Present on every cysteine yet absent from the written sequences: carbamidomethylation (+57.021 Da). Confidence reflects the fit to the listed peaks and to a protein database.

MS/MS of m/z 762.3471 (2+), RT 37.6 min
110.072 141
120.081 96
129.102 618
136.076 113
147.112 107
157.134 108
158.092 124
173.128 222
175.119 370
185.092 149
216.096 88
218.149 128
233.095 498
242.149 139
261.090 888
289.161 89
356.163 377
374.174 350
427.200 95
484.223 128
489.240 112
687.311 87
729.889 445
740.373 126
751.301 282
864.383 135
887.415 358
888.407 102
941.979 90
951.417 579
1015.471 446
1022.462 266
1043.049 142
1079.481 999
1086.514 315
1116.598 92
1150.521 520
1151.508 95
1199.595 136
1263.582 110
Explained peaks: y1 +R (175.119) | y2 +N (289.161) | y4 +EA (489.240) | y6 +M(ox)D (751.301) | y7 +L (864.383) | y8 +S (951.417) | y9 +A (1022.462) | y10 +G (1079.481) | y11 +A (1150.521) | b2 +EM (261.090) | b3 +L (374.174) | y1-NH3 (158.092) | y8-CH4SO (887.415) | y10-CH4SO (1015.471) | y11-CH4SO (1086.514) | y12-CH4SO (1199.595) | b3-H2O (356.163) | b4-H2O (427.200) | b5-H2O (484.223) | a2 (233.095) | internal GAS (216.096) | internal LAG (242.149)
What it could be:
1. EMLAGASLM(ox)DEANR (confident, 99%)
Modifications: oxidation on M9
Formula: C60H102N18O24S2
Monoisotopic mass: 1522.6756 Da
Share of listed intensity explained: 71%
Bonds covered: 10 of 13
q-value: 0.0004
Stretches of unproven order: E1-M2, M9-D10, E11-A12

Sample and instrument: Protease: trypsin. Data acquired on Q Exactive HF.